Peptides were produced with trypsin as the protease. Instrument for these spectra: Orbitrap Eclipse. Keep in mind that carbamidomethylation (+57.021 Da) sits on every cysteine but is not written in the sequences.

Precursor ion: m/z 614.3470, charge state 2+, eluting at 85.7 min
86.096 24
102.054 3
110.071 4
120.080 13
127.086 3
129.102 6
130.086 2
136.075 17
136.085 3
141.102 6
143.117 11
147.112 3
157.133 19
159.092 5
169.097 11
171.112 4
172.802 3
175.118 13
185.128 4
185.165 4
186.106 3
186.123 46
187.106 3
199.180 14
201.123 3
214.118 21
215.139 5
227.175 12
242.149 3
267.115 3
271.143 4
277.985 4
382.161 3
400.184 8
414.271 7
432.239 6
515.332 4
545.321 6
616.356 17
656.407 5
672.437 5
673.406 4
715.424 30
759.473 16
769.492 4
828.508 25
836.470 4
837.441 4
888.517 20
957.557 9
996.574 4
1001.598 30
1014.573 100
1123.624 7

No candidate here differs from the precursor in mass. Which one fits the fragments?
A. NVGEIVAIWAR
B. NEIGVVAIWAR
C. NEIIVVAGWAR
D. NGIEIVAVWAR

A (NVGEIVAIWAR). Matched b and y ions per candidate: 11 for A, 5 for B, 2 for C and 2 for D.

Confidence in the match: 0.99
Ion assignments: 175.12: y1, 432.24: y3, 545.32: y4, 616.36: y5, 715.42: y6, 828.51: y7, 957.56: y8, 1014.57: y9, 214.12: b2, 271.14: b3, 400.18: b4, 996.57: y9-H2O, 186.12: a2, 143.12: int VA-CO, 157.13: int AI-CO, 171.11: int VA, 185.13: int AI, 86.10: imm L/I, 102.05: imm E, 159.09: imm W